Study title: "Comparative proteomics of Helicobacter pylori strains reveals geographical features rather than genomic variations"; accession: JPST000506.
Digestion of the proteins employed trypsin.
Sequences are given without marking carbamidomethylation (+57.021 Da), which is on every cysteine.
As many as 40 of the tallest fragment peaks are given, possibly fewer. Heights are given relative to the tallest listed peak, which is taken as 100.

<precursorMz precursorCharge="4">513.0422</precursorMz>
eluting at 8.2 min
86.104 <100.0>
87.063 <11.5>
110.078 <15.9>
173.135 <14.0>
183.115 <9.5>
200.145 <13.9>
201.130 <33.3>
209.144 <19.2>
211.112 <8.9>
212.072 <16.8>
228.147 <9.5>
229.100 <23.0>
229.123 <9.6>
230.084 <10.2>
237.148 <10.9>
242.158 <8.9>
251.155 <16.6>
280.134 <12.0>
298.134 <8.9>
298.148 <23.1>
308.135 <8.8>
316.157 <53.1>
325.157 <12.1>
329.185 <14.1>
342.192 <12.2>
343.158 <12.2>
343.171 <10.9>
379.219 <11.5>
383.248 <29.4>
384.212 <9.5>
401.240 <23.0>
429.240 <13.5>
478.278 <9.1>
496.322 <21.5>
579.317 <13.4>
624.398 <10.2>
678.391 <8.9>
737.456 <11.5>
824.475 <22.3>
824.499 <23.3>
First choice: ISDILNDINNISLQLHVK
Conf.: high
Molecular formula: C90H153N25O29 | Calculated mass: 2048.1266 Da | Mass error: +6.4 ppm | Cleavages seen: 8 of 17 | Protein: Serine hydroxymethyltransferase (glyA, A0A7K1NY42) | Residues: 381-398 | Taxon: Helicobacter pylori | Observed mass: 2048.140 Da
Ion assignments:
  383.25 y3
  496.32 y4
  624.40 y5
  737.46 y6
  824.50 y7
  201.13 b2
  316.16 b3
  429.24 b4
  183.12 b2-H2O
  298.13 b3-H2O
  173.14 a2
  401.24 a4
  329.19 int(SLQ)
  343.17 int(LND)
  379.22 int(QLH)
  478.28 int(QLHV)